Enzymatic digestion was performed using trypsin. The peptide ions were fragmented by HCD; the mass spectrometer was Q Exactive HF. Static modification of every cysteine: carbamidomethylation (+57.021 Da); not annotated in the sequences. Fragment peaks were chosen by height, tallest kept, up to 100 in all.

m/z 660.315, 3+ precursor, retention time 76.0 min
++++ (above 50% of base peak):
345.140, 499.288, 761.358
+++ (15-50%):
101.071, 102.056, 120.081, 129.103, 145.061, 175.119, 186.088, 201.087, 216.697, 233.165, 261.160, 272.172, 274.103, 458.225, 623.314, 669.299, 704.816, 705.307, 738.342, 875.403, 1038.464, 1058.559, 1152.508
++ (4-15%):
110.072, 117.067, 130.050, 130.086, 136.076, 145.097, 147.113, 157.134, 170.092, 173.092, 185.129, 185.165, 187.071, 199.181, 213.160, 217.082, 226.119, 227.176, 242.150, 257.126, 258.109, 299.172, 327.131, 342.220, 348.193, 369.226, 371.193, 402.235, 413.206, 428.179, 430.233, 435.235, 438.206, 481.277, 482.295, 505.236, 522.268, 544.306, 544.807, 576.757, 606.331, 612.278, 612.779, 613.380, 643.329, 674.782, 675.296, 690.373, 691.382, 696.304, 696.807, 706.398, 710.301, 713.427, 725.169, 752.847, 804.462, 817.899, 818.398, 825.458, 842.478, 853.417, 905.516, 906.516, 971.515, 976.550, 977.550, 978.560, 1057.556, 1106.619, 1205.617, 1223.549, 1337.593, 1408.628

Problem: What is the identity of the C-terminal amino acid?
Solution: R, arginine.

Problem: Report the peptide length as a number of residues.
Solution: The peptide is 18 residues long.

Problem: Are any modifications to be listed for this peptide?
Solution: No reportable modification.

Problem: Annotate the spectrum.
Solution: 175.119 -> y1; 435.235 -> y3; 522.268 -> y4; 623.314 -> y5; 738.342 -> y6; 875.403 -> y7; 438.206 -> y7²⁺; 1038.464 -> y8; 1152.508 -> y9; 576.757 -> y9²⁺; 1223.549 -> y10; 612.278 -> y10²⁺; 1337.593 -> y11; 669.299 -> y11²⁺; 1408.628 -> y12; 704.816 -> y12²⁺; 761.358 -> y13²⁺; 817.899 -> y14²⁺; 853.417 -> y15²⁺; 145.061 -> b2; 274.103 -> b3; 345.140 -> b4; 458.225 -> b5; 505.236 -> y4-NH3; 696.304 -> y12-NH3²⁺; 752.847 -> y13-NH3²⁺; 327.131 -> b4-H2O; 117.067 -> a2; 430.233 -> a5; 157.134 -> int AI-CO; 173.092 -> int EA-CO; 185.129 -> int AI; 186.088 -> int AN; 187.071 -> int GE; 199.181 -> int II-CO; 201.087 -> int EA; 217.082 -> int DT; 227.176 -> int II; 257.126 -> int ANA; 258.109 -> int GEA; 299.172 -> int IAN; 371.193 -> int GEAI; 102.056 -> Imm-E; 110.072 -> Imm-H; 136.076 -> Imm-Y; 612.779 -> y10²⁺ M+1; 696.807 -> y12-NH3²⁺ M+1; 818.398 -> y14²⁺ M+1

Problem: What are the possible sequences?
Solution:
1. SGEAIIANANYHDTSPYR | 0.99

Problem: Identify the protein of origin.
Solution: Adhesion G protein-coupled receptor L3 (ADGRL3, Q9HAR2), residues 239 to 256.